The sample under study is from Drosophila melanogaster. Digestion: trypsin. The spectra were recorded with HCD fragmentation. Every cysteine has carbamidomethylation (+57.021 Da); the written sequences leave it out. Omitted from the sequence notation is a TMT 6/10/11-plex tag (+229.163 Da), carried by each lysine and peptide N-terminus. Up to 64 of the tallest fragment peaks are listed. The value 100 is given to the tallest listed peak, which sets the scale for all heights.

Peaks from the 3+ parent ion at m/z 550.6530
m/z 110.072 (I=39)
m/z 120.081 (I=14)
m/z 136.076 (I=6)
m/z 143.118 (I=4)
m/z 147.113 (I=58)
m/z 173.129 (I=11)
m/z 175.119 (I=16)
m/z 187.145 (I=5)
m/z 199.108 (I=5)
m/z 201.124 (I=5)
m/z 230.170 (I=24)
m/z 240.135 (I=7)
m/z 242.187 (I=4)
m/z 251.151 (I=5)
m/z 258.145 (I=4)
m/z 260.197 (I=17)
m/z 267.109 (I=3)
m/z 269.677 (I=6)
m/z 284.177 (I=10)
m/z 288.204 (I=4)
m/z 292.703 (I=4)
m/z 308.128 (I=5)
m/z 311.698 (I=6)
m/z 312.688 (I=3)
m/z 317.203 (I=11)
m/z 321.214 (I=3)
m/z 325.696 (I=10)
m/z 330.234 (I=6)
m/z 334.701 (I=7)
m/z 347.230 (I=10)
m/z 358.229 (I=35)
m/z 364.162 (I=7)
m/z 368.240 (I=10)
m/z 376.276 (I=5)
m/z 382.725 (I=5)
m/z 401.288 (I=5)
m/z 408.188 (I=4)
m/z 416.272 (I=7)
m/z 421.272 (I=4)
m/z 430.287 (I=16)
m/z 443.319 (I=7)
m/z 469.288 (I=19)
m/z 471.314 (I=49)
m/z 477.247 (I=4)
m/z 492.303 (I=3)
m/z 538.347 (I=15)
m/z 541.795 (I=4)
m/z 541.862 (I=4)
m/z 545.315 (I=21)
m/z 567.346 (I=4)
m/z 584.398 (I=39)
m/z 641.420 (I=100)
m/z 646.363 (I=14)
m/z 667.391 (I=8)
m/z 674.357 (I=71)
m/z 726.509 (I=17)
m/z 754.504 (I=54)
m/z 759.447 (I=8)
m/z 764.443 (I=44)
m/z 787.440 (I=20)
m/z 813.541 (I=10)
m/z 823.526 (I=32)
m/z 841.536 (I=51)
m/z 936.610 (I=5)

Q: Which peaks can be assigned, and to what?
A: 110.072 H immonium, 175.119 y1, 230.170 whole tag, 269.677 y4 2+, 288.204 y2, 317.203 b1, 364.162 internal PEH, 382.725 y6 2+, 401.288 y3, 416.272 b2, 477.247 internal PEHL, 538.347 y4, 545.315 b3, 646.363 a4, 667.391 y5, 674.357 b4, 759.447 a5, 764.443 y6, 787.440 b5

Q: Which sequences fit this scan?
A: SVEELVPEHLLR 0.99

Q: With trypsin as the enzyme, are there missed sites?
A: There are none.

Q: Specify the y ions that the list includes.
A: y1, y2, y3, y4, y5 and y6.

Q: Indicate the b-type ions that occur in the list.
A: b1, b2, b3, b4 and b5.